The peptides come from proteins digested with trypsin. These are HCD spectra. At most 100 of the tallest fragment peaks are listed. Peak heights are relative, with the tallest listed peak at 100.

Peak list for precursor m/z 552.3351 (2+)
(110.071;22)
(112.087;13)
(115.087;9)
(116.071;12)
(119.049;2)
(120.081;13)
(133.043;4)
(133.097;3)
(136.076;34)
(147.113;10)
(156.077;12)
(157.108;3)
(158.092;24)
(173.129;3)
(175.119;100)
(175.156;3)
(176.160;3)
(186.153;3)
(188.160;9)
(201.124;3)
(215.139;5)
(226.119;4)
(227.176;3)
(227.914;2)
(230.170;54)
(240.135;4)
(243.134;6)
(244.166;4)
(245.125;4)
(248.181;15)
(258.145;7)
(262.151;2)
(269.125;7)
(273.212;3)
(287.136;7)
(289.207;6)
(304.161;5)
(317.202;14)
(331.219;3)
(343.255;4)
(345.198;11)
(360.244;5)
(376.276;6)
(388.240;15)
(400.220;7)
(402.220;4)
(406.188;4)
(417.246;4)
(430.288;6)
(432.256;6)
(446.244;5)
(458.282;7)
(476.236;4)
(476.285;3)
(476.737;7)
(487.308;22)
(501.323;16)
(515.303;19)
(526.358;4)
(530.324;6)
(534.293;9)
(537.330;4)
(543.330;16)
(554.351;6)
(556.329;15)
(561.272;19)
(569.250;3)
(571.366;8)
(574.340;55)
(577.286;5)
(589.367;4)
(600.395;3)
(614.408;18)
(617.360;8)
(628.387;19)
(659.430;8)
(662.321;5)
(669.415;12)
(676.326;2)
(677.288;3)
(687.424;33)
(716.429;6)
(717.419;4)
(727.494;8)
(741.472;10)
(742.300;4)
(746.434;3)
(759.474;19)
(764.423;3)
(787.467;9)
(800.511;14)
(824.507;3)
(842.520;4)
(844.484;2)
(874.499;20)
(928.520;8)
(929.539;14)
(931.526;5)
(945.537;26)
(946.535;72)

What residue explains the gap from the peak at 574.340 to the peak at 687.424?
The gap is 113.084, which matches leucine or isoleucine (L/I), residue mass 113.084.

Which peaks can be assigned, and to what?
imm R-17	112.087
y1-18	157.108
y1-17	158.092
y1	175.119
tag ion	230.170
internal AVS-18	240.135
internal AVS	258.145
y2-17	287.136
a1	289.207
y2	304.161
b1	317.202
a2	360.244
b2	388.240
y3-17	400.220
y3	417.246
b3	487.308
y4	530.324
p-18^2	543.330
b4-18	556.329
b4	574.340
y5	617.360
a5	659.430
b5-18	669.415
b5	687.424
y6	716.429
y7	787.467
b6	800.511

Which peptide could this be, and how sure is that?
(+229.16)-SAVSILER
Probability correct: 99%
Not ruled out: n/a